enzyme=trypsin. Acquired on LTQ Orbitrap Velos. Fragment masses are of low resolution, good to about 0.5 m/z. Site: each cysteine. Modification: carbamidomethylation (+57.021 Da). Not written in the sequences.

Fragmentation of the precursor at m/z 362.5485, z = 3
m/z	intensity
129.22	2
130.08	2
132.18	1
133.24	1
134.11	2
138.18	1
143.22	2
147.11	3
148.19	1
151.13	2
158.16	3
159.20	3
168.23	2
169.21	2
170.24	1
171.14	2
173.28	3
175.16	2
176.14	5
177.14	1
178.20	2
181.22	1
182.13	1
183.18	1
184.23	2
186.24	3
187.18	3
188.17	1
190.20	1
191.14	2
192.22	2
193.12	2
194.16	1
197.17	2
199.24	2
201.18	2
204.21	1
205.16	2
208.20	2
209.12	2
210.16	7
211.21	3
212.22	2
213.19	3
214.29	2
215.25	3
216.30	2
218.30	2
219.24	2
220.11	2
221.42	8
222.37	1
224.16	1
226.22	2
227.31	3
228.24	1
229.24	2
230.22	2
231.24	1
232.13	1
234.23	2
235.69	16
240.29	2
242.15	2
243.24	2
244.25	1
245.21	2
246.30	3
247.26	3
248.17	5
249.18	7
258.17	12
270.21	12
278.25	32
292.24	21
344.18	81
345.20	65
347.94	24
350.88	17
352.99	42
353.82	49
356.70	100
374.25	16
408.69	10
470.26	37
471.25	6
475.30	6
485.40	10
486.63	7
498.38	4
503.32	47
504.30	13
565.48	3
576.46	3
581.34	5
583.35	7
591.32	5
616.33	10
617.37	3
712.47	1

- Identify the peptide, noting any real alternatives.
  LRAEIENIK (prob. 90%)

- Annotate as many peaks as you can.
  [(503.32, "y4"), (470.26, "b4 or b8^2+"), (347.94, "b6-18^2+"), (292.24, "b5^2+"), (374.25, "y3"), (235.69, "b4^2+"), (504.30, "y4 M+1"), (270.21, "b2"), (616.33, "y5"), (408.69, "y7^2+"), (583.35, "b5"), (147.11, "y1"), (617.37, "y5 M+1")]

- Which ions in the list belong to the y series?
  y1, y3, y4, y5 and y7.

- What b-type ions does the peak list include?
  b2, b4 and b5.

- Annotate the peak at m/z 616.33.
  m/z 616.33 is assigned as y5, that is, the last 5 residues (IENIK), charge 1+.